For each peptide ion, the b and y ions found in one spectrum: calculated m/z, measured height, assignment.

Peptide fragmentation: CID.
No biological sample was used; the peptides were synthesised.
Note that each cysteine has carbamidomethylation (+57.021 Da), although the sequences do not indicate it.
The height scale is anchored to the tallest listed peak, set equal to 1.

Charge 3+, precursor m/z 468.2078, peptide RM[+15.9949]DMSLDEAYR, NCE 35
	169.595|0.06 [y2 2+]
	175.119|0.08 [y1]
	269.635|0.05 [y4 2+]
	275.609|0.06 [b4 2+]
	319.125|0.10 [b5 2+]
	327.148|0.44 [y5 2+]
	338.182|0.35 [y2]
	375.667|0.42 [b6 2+]
	383.690|0.33 [y6 2+]
	409.219|0.41 [y3]
	419.171|0.06 [b3]
	427.206|0.07 [y7 2+]
	433.181|1.00 [b7 2+]
	497.702|0.40 [b8 2+]
	533.221|0.43 [b9 2+]
	538.262|0.38 [y4]
	550.211|0.14 [b4]
	614.752|0.12 [b10 2+]
	637.243|0.41 [b5]
	653.289|0.89 [y5]
	750.327|0.33 [b6]
	766.373|0.07 [y6]
	853.405|0.03 [y7]
	865.354|0.08 [b7]

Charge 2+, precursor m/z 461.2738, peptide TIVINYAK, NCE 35
	215.139|0.29 [b2]
	314.207|0.09 [b3]
	354.208|0.02 [y6 2+]
	427.292|0.02 [b4]
	495.256|0.03 [y4]
	608.340|0.21 [y5]
	707.409|1.00 [y6]

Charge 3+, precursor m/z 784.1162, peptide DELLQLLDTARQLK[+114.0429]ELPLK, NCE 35
	245.077|0.08 [b2]
	357.250|0.04 [y3]
	358.161|0.16 [b3]
	470.334|0.04 [y4]
	471.245|0.07 [b4]
	599.304|0.05 [b5]
	619.883|0.02 [y9 2+]
	634.846|0.02 [b11 2+]
	655.401|0.05 [y10 2+]
	698.875|0.03 [b12 2+]
	705.925|0.14 [y11 2+]
	712.388|0.06 [b6]
	755.417|0.02 [b13 2+]
	763.438|0.17 [y12 2+]
	819.981|0.23 [y13 2+]
	825.472|0.04 [b7]
	841.514|0.04 [y6]
	876.523|0.19 [y14 2+]
	941.007|1.00 [b15 2+]
	954.598|0.01 [y7]
	997.549|0.53 [b16 2+]
	1041.546|0.01 [b9]
	1046.076|0.02 [b17 2+]
	1053.636|0.24 [y17 2+]
	1082.657|0.01 [y8]
	1102.618|0.01 [b18 2+]
	1509.827|0.02 [b13]

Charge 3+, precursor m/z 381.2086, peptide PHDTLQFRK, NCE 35
	147.113|0.04 [y1]
	175.577|0.03 [b3 2+]
	225.645|0.09 [y3 2+]
	226.100|0.03 [b4 2+]
	235.119|0.40 [b2]
	282.642|0.03 [b5 2+]
	289.674|0.09 [y4 2+]
	303.214|0.05 [y2]
	346.672|0.14 [b6 2+]
	350.146|0.16 [b3]
	396.740|0.43 [y6 2+]
	420.206|0.01 [b7 2+]
	450.282|0.52 [y3]
	451.194|0.44 [b4]
	454.253|0.69 [y7 2+]
	498.257|0.16 [b8 2+]
	522.783|1.00 [y8 2+]
	564.278|0.15 [b5]
	578.341|0.36 [y4]
	691.425|0.02 [y5]
	692.336|0.02 [b6]
	792.473|0.04 [y6]
	907.500|0.01 [y7]